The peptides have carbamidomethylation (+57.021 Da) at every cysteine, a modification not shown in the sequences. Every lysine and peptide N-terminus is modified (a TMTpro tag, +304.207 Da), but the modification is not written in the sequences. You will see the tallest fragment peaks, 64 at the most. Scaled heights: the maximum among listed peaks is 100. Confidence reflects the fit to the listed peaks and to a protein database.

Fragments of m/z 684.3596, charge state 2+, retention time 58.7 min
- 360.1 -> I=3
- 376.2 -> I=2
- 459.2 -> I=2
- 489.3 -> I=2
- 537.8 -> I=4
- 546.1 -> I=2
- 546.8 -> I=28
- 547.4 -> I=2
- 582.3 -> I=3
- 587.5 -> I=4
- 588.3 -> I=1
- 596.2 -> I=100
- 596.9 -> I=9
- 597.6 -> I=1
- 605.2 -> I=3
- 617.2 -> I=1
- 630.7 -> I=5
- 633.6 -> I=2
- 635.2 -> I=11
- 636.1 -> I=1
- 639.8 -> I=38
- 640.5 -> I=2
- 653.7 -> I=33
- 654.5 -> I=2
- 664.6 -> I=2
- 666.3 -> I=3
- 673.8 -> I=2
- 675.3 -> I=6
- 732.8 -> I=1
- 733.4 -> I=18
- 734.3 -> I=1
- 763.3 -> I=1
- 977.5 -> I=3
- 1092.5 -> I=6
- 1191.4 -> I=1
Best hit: ATQQPFDVSA, probability 99%
Explained intensity: 17%; Bond coverage: 5 of 9; Protein match: Cytochrome b-c1 complex subunit 2, mitochondrial (UQCRC2, P22695); Protein positions: 316-325; Taxon: Homo sapiens; Neutral mass: 1366.705 Da; Order not shown by the fragments: T2-Q3, P5-F6, V8-A10
Interpreted peaks: 733.4 [b4] | 635.2 [y6] | 675.3 [prec-H2O++] | 1092.5 [b7] | 977.5 [b6] | 605.2 [b3] | 459.2 [b2-H2O] | 376.2 [b1] | 636.1 [y6 13C] | 734.3 [b4 13C] | 617.2 [y6-H2O]

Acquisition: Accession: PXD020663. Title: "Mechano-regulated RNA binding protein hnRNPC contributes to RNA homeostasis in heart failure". Taxonomy: Homo sapiens. Protease used: trypsin. Fragment spectra were generated by CID and measured on Orbitrap Fusion Lumos. The fragment scans are low resolution (about ±0.5 m/z).